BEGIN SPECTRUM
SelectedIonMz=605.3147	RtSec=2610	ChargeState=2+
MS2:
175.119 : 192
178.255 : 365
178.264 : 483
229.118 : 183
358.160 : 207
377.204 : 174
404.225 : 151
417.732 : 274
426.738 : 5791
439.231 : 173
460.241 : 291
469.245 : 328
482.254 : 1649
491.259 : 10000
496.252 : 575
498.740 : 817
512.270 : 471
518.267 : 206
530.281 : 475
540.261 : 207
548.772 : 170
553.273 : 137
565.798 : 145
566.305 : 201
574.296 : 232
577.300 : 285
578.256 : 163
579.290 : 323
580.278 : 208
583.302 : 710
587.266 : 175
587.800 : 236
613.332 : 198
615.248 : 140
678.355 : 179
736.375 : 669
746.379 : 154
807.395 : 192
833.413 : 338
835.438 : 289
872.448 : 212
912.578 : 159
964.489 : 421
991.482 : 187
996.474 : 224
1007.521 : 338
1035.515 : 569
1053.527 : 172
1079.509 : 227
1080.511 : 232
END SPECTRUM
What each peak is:
- y1 +R, 175.119
- y3 +TY, 439.231
- y4 +G, 496.252
- y6 2+ +RT, 377.204
- y7 2+ +V, 426.738
- y8 2+ +E, 491.259
- y9 2+ +D, 548.772
- b2 +ID, 229.118
- b3 +E, 358.160
- b5 +VR, 613.332
- b8 +TGT, 872.448
- b9 +Y, 1035.515
- y5-H2O, 579.290
- y5-NH3, 580.278
- y6-NH3, 736.375
- y7-NH3, 835.438
- y7-H2O 2+, 417.732
- y8-NH3, 964.489
- y8-H2O 2+, 482.254
- y9-NH3, 1079.509
- y9-NH3 2+, 540.261
- a9, 1007.521
- y9-NH3 isotope, 1080.511
Peptide: IDEVRTGTYR
Confidence in the match: 0.99
Mods: none
Monoisotopic mass: 1208.6149 Da
Intensity explained: 75%
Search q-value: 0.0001
Measured neutral mass: 1208.615 Da
Order not fixed by the main ion series: none
Another precursor seems to contribute: DVYSDLNTQR, 2+, precursor 605.79. Ions: y3 404.225, y4 518.267, y6 746.379, y7 833.413, y8 996.474

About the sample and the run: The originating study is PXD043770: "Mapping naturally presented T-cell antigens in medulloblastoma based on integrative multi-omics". The specimen is from Homo sapiens. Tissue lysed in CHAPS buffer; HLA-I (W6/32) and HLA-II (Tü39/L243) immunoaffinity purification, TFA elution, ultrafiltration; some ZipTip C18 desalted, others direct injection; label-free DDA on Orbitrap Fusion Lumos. Sample details: material: brain tumor tissue; clinical group: medulloblastoma; extract: HLA class I immunoprecipitation (W6/32). Protease treatment was omitted before the peptides were measured. For these measurements the instrument was Orbitrap Fusion Lumos and fragmentation was done by CID.